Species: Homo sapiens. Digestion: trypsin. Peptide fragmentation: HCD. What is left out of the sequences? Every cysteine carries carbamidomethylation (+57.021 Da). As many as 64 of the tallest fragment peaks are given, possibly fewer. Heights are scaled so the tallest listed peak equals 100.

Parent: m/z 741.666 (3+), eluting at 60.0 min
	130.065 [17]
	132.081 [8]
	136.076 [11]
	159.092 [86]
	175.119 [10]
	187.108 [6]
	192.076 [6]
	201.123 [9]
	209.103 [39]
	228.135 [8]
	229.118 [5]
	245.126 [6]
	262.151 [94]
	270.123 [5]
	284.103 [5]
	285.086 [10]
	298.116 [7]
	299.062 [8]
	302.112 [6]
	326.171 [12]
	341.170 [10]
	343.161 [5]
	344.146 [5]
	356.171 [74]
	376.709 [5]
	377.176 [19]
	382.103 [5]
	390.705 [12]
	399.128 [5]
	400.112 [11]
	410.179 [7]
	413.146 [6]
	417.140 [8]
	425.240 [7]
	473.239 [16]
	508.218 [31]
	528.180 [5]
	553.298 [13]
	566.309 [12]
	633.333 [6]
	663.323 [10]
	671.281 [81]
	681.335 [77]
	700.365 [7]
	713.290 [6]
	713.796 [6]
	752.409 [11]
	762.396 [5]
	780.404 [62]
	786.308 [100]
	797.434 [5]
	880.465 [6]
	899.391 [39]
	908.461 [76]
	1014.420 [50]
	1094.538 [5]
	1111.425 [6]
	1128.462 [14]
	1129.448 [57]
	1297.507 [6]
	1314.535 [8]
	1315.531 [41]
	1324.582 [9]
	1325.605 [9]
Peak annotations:
136.08  Y immonium
159.09  W immonium
175.12  y1
201.12  internal-LD-CO
209.10  b2
228.14  internal-VQ
229.12  internal-LD
245.13  y2-NH3
262.15  y2
302.11  internal-WN[+0.9840]
326.17  internal-PLD
341.17  b6++
343.16  internal-DVQ
344.15  internal-N[+0.9840]DL
356.17  b3
377.18  y3
390.71  b7++
417.14  internal-WN[+0.9840]D
425.24  internal-PLDV
473.24  internal-FPLD
508.22  y4
553.30  internal-PLDVQ
566.31  b5
663.32  b6-H2O
671.28  y5
681.34  b6
713.29  y11-H2O++
713.80  y11-H2O++ 13C
752.41  a7
762.40  b7-H2O
780.40  b7
786.31  y6
880.47  a8
899.39  y7
908.46  b8
1014.42  y8
1094.54  b9
1129.45  y9
1297.51  y10-H2O
1315.53  y10
Peptide call: AHFPLDVQWN[+0.9840]DLDYMDSR, probable
Modifications: deamidation on N10; Bonds covered: 15 of 17; Source protein: Lysosomal alpha-glucosidase (GAA, P10253); Observed mass: 2221.976 Da